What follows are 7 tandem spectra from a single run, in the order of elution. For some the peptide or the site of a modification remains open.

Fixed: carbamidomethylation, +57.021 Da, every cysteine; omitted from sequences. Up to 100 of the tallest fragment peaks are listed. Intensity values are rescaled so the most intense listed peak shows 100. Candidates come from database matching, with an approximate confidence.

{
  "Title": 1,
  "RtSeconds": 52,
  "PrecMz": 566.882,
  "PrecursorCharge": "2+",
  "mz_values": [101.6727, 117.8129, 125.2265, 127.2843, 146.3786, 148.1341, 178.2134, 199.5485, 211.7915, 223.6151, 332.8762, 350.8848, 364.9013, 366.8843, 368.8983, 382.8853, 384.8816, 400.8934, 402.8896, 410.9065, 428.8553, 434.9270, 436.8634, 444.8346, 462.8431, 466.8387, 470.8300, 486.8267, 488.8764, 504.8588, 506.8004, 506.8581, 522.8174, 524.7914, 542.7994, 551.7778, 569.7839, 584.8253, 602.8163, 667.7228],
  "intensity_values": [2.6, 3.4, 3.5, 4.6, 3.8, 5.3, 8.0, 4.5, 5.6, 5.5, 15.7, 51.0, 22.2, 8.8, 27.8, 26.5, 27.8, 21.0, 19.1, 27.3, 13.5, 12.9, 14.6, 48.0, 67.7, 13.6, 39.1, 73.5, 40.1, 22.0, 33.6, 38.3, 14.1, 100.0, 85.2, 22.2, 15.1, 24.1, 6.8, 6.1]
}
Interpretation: not identified

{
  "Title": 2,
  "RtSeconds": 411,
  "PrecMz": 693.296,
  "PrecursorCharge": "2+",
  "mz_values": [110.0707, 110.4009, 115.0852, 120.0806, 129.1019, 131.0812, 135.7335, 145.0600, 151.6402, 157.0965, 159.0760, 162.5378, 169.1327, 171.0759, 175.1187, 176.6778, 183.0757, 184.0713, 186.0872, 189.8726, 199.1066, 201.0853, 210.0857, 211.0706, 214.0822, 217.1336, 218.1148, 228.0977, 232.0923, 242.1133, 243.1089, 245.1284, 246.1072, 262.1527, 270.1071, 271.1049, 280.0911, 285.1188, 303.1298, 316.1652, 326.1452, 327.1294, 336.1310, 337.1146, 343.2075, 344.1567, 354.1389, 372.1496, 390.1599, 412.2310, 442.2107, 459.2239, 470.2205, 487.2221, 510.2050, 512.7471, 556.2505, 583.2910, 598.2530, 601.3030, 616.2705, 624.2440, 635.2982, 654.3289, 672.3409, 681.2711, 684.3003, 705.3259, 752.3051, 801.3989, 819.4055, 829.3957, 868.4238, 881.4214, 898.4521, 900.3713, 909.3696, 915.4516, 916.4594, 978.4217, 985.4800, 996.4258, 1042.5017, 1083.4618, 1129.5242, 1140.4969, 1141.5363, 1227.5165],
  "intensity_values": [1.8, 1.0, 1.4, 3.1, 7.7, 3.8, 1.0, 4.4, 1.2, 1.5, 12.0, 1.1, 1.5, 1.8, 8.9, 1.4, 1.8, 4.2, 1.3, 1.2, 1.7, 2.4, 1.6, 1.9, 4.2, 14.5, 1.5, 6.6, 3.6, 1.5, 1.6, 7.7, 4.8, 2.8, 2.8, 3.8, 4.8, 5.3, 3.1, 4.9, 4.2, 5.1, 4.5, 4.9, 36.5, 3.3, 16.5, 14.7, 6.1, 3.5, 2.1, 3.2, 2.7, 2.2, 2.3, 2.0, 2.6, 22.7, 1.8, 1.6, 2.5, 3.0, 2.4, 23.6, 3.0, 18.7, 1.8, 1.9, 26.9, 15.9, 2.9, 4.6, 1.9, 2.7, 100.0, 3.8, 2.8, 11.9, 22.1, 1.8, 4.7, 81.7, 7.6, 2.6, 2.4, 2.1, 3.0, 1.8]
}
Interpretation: not identified

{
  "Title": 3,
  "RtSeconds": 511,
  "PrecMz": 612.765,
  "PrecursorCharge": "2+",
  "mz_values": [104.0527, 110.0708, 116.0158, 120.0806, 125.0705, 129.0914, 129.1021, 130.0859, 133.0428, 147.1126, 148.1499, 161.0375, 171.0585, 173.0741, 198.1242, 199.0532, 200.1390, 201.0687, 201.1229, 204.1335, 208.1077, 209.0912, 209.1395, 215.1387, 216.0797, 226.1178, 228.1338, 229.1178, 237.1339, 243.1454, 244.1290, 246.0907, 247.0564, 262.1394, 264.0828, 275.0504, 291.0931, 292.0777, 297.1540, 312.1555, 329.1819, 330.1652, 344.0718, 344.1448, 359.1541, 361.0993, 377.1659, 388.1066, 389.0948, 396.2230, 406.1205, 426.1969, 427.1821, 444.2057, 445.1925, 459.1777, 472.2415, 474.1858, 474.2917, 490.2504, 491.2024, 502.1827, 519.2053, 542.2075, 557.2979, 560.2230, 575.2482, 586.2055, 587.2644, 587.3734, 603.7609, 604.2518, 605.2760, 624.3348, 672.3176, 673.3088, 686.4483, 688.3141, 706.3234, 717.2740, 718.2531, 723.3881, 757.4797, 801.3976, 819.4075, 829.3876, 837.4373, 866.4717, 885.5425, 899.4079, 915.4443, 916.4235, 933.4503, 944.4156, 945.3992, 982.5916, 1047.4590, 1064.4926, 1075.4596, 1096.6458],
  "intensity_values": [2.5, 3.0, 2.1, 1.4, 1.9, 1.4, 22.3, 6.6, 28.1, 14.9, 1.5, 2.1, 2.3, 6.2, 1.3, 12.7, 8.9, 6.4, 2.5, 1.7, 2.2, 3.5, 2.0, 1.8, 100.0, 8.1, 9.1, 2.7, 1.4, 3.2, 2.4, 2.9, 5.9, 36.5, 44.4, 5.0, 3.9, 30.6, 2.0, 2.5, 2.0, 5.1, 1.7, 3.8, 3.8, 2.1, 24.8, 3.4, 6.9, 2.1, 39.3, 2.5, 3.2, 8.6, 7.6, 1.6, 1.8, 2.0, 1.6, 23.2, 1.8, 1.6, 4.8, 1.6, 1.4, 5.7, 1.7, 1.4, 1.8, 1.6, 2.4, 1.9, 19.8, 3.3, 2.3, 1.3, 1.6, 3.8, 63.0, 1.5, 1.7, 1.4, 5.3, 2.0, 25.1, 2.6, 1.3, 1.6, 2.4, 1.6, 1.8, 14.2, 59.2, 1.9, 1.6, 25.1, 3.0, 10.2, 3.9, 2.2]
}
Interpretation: unassigned

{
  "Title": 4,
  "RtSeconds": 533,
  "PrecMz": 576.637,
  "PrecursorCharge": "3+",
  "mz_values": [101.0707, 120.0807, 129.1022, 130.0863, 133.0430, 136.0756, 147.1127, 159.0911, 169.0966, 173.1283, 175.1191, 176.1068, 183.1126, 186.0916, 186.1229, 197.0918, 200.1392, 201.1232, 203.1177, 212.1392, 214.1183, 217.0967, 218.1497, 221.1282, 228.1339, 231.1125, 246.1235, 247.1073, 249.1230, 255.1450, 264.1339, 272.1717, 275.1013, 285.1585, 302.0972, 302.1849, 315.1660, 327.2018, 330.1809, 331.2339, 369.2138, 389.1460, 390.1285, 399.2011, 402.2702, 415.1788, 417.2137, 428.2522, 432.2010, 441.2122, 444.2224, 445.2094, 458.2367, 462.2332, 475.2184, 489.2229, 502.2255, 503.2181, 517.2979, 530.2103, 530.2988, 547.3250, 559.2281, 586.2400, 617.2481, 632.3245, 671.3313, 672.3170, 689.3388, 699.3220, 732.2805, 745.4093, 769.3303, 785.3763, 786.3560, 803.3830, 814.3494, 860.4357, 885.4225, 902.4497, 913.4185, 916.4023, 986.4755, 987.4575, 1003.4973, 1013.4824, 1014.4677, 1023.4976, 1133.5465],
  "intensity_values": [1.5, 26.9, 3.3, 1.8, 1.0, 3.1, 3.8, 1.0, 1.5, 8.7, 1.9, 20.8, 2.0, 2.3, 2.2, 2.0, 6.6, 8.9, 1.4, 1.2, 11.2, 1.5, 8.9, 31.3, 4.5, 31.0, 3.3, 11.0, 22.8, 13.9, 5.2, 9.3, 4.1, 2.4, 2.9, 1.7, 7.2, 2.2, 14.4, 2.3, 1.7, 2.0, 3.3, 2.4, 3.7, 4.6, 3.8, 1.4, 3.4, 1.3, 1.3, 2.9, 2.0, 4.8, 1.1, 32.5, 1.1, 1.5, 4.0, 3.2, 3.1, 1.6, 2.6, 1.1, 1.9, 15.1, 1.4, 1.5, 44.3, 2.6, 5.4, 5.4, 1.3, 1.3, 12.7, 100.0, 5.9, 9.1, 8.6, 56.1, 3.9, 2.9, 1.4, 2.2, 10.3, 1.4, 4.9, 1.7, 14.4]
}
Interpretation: none found

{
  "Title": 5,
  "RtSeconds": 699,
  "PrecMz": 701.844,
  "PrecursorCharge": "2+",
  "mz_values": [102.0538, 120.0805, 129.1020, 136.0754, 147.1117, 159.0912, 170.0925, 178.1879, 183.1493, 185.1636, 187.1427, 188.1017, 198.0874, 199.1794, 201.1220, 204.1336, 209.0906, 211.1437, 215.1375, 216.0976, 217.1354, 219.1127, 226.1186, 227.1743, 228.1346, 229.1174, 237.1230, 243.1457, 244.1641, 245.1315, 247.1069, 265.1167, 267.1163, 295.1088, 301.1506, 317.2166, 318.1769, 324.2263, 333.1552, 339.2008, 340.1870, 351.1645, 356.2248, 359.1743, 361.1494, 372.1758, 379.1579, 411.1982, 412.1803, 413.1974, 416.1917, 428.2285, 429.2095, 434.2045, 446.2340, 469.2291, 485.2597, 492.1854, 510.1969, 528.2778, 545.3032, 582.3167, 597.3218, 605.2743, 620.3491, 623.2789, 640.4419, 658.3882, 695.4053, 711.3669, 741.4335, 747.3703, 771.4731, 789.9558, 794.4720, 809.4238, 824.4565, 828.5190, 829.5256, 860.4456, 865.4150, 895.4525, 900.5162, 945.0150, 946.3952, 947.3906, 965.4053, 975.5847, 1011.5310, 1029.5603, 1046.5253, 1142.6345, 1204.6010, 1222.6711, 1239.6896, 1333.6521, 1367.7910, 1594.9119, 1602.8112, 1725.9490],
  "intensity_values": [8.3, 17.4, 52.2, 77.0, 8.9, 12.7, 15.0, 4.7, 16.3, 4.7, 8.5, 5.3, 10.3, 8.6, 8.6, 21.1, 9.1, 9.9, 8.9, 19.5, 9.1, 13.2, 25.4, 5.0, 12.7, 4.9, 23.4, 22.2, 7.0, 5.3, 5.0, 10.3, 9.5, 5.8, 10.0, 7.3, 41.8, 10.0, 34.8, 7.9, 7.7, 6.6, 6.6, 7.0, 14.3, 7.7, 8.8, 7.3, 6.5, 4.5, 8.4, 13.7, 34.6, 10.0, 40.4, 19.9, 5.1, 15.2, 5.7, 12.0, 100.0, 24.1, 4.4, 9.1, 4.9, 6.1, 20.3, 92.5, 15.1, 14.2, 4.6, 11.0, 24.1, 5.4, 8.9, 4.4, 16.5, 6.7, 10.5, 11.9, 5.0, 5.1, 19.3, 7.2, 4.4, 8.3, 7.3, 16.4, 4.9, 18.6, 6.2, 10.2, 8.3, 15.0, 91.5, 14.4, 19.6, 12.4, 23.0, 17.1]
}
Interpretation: not identified

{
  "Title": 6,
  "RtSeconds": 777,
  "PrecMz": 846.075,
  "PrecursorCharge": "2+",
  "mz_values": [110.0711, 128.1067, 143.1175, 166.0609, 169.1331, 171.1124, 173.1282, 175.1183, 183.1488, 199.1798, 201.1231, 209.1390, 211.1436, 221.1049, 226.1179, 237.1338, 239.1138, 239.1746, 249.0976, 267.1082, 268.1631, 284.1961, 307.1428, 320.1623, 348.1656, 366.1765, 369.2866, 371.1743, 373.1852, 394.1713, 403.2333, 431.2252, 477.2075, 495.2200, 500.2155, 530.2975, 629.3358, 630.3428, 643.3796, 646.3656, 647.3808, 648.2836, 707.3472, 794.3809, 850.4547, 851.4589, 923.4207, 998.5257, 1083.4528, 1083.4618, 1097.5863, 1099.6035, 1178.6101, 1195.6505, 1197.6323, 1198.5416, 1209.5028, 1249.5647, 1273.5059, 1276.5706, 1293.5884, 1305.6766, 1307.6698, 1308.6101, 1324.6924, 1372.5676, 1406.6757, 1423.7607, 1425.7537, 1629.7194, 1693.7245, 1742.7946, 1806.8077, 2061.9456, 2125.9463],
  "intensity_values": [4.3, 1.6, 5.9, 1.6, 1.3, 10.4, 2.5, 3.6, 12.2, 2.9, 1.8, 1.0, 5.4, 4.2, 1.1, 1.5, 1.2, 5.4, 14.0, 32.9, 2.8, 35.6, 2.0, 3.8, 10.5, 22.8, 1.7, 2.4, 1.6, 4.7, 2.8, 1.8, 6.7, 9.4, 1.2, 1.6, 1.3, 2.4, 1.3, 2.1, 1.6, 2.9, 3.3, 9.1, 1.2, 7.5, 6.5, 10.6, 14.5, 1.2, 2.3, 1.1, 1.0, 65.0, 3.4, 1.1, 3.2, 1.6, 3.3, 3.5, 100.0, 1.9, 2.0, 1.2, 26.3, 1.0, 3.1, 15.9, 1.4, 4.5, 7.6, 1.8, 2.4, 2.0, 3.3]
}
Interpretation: no confident match

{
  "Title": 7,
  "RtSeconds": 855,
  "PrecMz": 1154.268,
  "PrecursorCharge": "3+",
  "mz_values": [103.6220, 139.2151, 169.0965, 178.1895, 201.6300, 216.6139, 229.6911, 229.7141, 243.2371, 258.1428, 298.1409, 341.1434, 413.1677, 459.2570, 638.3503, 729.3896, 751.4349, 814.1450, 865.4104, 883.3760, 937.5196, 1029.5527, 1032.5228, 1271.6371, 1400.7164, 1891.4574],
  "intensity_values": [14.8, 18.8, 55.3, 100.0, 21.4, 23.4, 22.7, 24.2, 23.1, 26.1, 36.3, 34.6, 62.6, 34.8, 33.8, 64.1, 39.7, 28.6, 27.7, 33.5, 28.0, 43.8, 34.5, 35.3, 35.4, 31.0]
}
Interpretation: unassigned

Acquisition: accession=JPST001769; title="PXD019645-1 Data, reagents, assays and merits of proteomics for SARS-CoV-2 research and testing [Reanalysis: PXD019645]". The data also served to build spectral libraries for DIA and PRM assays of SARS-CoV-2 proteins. Protein digestion was performed with trypsin. Acquisition instrument: Orbitrap Fusion Lumos.